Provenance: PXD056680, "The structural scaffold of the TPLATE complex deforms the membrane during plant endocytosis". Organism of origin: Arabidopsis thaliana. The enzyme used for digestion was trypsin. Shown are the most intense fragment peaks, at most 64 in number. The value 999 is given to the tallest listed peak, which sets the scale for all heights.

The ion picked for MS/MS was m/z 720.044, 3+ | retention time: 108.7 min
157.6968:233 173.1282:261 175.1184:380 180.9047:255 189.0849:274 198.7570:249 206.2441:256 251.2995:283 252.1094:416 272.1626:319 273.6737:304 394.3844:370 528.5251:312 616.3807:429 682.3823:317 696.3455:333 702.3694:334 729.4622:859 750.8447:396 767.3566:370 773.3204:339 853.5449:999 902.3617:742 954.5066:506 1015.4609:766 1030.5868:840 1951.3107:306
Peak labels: 616.3807 y5; 729.4622 y6 +L; 1030.5868 y9 +DSV; 252.1094 b2 +GH(+57.02); 773.3204 b7; 902.3617 b8 +E; 1015.4609 b9 +L
First choice: GH(+57.02)YTEGAELIDSVLDVVRK [speculative, 30%]; (+57.02)-GHYTEGAELIDSVLDVVRK [speculative, 5%]; other [fair, 65%]